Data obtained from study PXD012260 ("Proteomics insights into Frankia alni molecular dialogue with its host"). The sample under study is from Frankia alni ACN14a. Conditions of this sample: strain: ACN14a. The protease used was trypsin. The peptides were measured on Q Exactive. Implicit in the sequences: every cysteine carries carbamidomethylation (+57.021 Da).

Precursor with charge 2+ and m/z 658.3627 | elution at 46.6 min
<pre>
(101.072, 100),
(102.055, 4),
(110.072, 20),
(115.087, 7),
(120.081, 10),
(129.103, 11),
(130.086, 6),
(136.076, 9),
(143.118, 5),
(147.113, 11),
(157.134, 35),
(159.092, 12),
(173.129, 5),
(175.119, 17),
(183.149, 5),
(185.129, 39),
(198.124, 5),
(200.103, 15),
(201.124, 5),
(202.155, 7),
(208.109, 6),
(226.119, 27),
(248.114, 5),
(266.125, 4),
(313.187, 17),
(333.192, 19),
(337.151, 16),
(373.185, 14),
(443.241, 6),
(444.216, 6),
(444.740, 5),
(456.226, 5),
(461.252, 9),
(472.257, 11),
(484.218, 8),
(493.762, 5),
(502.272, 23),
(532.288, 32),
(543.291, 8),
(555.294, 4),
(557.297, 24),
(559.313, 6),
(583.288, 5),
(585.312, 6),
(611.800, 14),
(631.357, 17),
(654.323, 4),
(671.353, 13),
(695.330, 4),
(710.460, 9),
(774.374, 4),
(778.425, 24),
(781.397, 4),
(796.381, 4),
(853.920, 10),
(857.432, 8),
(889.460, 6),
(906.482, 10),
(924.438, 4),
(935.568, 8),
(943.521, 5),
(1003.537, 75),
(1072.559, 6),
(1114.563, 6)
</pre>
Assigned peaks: 147.113 y1; 333.192 y2; 461.252 y3; 532.288 y4; 631.357 y5; 778.425 y6; 906.482 y7; 1003.537 y8; 502.272 y8++; 185.129 b2; 313.187 b3; 129.103 y1-H2O; 130.086 y1-NH3; 443.241 y3-H2O; 889.460 y7-NH3; 493.762 y8-NH3++; 1114.563 y9-NH3; 157.134 a2; 198.124 internal-QP-CO; 200.103 internal-AQ; 226.119 internal-QP; 373.185 internal-PQF; 472.257 internal-PQFV; 543.291 internal-PQFVA; 671.353 internal-PQFVAQ; 101.072 immonium Q; 120.081 immonium F; 159.092 immonium W
Peptide matches:
* LAQPQFVAQWK | near certain
Calculated monoisotopic mass: 1314.7085 Da; Explained intensity: 68%; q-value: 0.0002; Taxon: Frankia alni; Stretches of unproven order: L1-A2
Another precursor seems to contribute: RLEVVLPAGLGATSTSSASR (3+), giving 175.119 y1; 695.330 y7; 710.460 b6; 796.381 y8; 924.438 y10; 935.568 b9